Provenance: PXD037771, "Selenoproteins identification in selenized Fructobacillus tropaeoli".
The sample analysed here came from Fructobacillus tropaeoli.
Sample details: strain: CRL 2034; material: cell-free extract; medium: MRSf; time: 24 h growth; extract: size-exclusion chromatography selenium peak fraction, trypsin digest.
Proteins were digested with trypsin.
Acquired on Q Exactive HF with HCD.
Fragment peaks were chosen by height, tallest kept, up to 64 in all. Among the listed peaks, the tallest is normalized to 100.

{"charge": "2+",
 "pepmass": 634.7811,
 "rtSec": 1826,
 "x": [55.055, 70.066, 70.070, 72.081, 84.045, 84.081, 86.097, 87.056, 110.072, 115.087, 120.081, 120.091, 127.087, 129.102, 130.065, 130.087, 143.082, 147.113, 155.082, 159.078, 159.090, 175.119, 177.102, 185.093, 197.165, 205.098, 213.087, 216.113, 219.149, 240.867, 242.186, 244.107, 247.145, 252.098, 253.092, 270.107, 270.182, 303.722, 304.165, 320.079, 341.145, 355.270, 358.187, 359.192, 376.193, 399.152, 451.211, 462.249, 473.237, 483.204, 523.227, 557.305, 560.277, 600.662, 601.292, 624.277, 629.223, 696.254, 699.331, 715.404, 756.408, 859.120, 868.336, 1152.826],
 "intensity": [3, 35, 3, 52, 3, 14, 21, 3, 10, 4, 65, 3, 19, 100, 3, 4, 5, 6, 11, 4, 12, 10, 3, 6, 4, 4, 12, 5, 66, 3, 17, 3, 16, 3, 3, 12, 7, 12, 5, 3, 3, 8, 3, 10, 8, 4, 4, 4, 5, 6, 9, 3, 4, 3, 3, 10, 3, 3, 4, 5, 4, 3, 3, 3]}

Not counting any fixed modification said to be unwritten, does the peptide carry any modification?
Yep: oxidation on M8.

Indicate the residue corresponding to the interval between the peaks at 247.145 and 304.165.
The difference is 57.020, which corresponds to glycine (G), residue mass 57.021.

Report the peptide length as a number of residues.
11 residues long.

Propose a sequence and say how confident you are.
VFGPDETM[+15.9949]SNR (almost certain)

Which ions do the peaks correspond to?
70.066 Imm-P, 72.081 Imm-V, 84.045 Imm-E-H2O, 87.056 Imm-N, 120.081 Imm-F, 127.087 internal GP-CO, 155.082 internal GP, 175.119 y1, 177.102 internal FG-CO, 185.093 internal PD-CO, 205.098 internal FG, 213.087 internal PD, 219.149 a2, 247.145 b2, 270.107 internal GPD, 304.165 b3, 358.187 y3-H2O, 376.193 y3, 399.152 internal GPDE, 483.204 y8²⁺, 523.227 y4, 560.277 y5-CH4SO, 624.277 y5, 868.336 y7

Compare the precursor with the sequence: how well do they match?
Taking 634.7824 as the calculated m/z, the error equals -2.1 ppm.